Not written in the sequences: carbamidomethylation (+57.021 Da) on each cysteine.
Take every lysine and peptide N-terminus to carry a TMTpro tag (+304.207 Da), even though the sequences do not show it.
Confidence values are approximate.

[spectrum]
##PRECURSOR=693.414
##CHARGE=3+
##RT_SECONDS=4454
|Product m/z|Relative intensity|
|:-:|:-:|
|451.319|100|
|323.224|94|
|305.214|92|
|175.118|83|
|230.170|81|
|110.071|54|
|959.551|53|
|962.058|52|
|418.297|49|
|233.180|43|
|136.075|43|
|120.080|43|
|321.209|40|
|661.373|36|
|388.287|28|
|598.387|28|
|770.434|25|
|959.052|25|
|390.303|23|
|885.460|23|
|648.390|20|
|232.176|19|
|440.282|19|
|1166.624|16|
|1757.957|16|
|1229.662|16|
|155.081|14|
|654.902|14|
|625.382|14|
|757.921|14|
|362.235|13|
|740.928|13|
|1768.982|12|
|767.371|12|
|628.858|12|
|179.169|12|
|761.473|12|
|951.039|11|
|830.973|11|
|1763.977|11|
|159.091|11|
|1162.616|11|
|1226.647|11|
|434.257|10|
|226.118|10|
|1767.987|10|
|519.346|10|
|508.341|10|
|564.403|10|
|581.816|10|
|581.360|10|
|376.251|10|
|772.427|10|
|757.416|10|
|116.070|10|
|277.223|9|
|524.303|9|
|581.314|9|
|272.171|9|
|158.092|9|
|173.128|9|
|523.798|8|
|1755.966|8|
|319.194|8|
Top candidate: ITEIKDGDFK, probability 99%
Elemental formula: C76[13C]21H159N15[15N]6O27
Calculated monoisotopic mass: 2077.2241 Da
Bonds covered: 8 of 9
From protein: Decorin (DCN, P07585)
Taxon: Homo sapiens
Observed mass: 2077.220 Da
Order not shown by the fragments: G7-D8
Annotated peaks:
| m/z | ion |
|---|---|
| 451.319 | y1 |
| 598.387 | y2 |
| 770.434 | y4 |
| 885.460 | y5 |
| 830.973 | y9++ |
| 418.297 | b1 |
| 519.346 | b2 |
| 648.390 | b3 |
| 761.473 | b4 |
| 654.902 | b6++ |
| 740.928 | b8++ |
| 581.360 | y2-NH3 |
| 390.303 | a1 |
| 120.080 | F immonium |
| 305.214 | cleaved tag |

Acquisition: Derived from Homo sapiens. The digestion used trypsin. Run on Orbitrap Exploris 480, fragmented with HCD.